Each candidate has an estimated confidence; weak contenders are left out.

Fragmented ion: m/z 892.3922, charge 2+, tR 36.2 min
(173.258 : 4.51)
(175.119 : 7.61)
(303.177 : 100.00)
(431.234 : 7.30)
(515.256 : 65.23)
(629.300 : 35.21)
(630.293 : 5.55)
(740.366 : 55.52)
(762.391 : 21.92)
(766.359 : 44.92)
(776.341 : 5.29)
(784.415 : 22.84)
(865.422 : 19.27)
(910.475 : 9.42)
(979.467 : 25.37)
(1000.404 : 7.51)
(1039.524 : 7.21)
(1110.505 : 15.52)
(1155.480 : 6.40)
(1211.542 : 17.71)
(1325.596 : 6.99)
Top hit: ETNNNTMNVHNPDQR (99%)
Mods: none | Calculated mass: 1782.7704 Da | Precursor error: -0.3 ppm | Intensity explained: 72% | Cleavages seen: 10 of 14 | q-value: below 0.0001 | Measured neutral mass: 1782.770 Da | Order not fixed by the main ion series: E1-N4, P12-D13
Peaks accounted for: 175.119 [y1] | 303.177 [y2] | 515.256 [y4] | 629.300 [y5] | 766.359 [y6] | 865.422 [y7] | 979.467 [y8] | 1110.505 [y9] | 1211.542 [y10] | 1325.596 [y11] | 1155.480 [b10] | 1000.404 [b9-H2O]

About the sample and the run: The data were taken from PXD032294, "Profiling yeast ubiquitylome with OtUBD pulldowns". The sample was sourced from Saccharomyces cerevisiae. Sample conditions: material: whole cell lysate, affinity pulldown eluate; medium: YPD; time: mid-exponential phase. Proteolysis: trypsin. MS instrument: Q Exactive.